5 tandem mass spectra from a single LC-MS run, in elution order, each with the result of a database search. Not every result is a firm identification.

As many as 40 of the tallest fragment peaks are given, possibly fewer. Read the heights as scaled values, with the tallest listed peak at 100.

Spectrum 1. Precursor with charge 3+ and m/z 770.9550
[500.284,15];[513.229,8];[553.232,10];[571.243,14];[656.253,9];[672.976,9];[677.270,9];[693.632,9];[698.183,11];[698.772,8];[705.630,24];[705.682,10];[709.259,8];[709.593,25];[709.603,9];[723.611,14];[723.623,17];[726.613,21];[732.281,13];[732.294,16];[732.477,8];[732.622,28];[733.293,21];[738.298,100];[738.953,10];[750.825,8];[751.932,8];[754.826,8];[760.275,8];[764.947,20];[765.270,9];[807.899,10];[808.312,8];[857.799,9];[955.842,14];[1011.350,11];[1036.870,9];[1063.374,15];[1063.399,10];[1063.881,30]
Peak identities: none
Plausible peptides: not identified
Neutral mass: 2309.843 Da

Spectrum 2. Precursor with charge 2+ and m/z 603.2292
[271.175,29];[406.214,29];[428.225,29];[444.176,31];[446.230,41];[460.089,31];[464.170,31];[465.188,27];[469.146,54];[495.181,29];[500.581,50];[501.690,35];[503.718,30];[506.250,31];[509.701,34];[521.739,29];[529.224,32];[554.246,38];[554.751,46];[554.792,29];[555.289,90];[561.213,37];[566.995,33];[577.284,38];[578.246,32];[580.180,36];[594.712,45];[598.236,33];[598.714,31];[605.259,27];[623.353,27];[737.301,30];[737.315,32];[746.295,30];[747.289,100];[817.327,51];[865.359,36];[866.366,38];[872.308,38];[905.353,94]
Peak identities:
469.146: b3
554.246: p-H3PO4^2
554.751: p-H3PO4^2 iso1
577.284: y5
594.712: p-NH3^2
737.301: y6
865.359: y7
866.366: y7 iso1
Plausible peptides: {"PY[+79.9663]QC[+57.0215]NVC[+57.0215]GK": "45%", "anything else": "55%"}
Neutral mass: 1204.444 Da

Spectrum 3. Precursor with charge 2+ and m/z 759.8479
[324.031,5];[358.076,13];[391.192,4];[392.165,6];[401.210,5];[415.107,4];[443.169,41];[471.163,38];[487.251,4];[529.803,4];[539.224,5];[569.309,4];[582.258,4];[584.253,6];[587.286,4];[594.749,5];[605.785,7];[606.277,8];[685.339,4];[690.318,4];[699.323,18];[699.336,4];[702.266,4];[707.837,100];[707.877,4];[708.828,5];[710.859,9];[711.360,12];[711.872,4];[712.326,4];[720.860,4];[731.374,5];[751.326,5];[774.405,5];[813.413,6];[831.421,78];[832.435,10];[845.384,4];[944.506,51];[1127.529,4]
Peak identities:
392.165: b3
401.210: y3
605.785: y11-H3PO4^2
710.859: p-H3PO4^2
711.360: p-H3PO4^2 iso1
751.326: p-NH3^2
845.384: y7
1127.529: y10
Plausible peptides: {"PLT[+79.9663]PQGDELSEPR": "25%", "anything else": "75%"}
Neutral mass: 1517.681 Da

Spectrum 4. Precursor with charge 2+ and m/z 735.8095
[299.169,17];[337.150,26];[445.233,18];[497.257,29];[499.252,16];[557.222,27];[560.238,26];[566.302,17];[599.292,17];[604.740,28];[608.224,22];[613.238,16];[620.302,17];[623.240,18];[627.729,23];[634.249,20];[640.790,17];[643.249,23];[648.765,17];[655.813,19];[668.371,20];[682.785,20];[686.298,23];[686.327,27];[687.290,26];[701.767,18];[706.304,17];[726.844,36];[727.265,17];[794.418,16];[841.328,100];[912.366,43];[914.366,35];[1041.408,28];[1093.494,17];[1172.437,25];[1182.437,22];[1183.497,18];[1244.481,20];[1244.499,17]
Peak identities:
299.169: b3
608.224: int(Y[+79.9663]INH)
613.238: y10-H2O^2
841.328: y6
912.366: y7
1041.408: y8
1172.437: y9
1183.497: b10-H2O
Plausible peptides: {"NLAMEATY[+79.9663]INHN": "75%", "anything else": "25%"}
Neutral mass: 1469.604 Da

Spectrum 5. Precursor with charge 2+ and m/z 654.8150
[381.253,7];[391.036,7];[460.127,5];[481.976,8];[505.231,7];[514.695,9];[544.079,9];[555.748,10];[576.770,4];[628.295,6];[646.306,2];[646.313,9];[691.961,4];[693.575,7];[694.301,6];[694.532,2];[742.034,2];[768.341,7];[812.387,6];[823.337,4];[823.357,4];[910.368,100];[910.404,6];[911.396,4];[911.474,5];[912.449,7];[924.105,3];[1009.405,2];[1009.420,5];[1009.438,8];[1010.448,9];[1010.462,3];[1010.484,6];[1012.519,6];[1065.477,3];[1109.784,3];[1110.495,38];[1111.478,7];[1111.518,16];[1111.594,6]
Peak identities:
381.253: b4-H2O
505.231: y7^2
555.748: y8^2
646.306: p-NH3^2
694.301: y4
823.337: y5
910.368: y6
1009.438: y7
1010.448: y7 iso1
1110.495: y8
Plausible peptides: {"VVTVSEY[+79.9663]YLR": "50%", "VVTVSEYY[+79.9663]LR": "45%"}
Too few site-determining ions to place the modification firmly.
Neutral mass: 1307.615 Da

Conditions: The sample under study is from Homo sapiens. HEK293T cells expressing GFP-fused SRC kinase domain variants were compared with GFP-only control cells. Phosphopeptides were enriched and analysed by phosphoproteomics to study the effects of the variants. Experimental condition: strain: HEK293T; material: cell lysate; extract: TiO2 phosphopeptide enrichment. Protease: trypsin.